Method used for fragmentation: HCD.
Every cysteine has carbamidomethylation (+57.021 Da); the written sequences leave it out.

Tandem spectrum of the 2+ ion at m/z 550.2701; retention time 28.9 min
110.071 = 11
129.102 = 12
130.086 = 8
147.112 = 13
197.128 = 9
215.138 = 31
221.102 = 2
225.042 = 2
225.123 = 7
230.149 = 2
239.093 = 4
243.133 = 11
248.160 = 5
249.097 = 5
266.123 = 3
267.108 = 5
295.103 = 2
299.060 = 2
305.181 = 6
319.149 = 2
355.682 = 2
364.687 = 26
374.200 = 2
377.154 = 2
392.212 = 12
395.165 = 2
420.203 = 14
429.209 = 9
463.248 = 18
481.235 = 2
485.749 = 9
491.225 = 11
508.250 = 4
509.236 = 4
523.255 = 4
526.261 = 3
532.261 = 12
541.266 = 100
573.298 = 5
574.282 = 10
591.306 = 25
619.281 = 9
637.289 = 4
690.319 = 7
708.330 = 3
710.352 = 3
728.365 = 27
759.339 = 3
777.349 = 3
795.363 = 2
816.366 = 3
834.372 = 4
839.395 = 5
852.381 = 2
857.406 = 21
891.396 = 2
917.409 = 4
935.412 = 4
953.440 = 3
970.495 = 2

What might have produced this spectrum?
ELEHQASGTK
Confidence: secure, 99%

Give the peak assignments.
110.071 [immonium H] | 129.102 [y1-H2O] | 130.086 [y1-NH3] | 147.112 [y1] | 215.138 [a2] | 225.123 [b2-H2O] | 230.149 [y2-H2O] | 243.133 [b2] | 248.160 [y2] | 249.097 [internal-EH-H2O] | 266.123 [internal-HQ] | 267.108 [internal-EH] | 305.181 [y3] | 319.149 [b5²⁺] | 355.682 [y7-H2O²⁺] | 364.687 [y7²⁺] | 374.200 [y4-H2O] | 377.154 [internal-EHQ-H2O] | 392.212 [y4] | 395.165 [internal-EHQ] | 420.203 [y8-H2O²⁺] | 429.209 [y8²⁺] | 463.248 [y5] | 481.235 [a4] | 485.749 [y9²⁺] | 491.225 [b4-H2O] | 508.250 [internal-LEHQ] | 509.236 [b4] | 541.266 [precursor-H2O²⁺] | 573.298 [y6-H2O] | 574.282 [y6-NH3] | 591.306 [y6] | 619.281 [b5-H2O] | 637.289 [b5] | 690.319 [b6-H2O] | 708.330 [b6] | 710.352 [y7-H2O] | 728.365 [y7] | 777.349 [b7-H2O] | 795.363 [b7] | 834.372 [b8-H2O] | 839.395 [y8-H2O] | 852.381 [b8] | 857.406 [y8] | 935.412 [b9-H2O] | 970.495 [y9]

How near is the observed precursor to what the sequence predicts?
The mass error is -4.5 ppm, as the calculated m/z is 550.2726.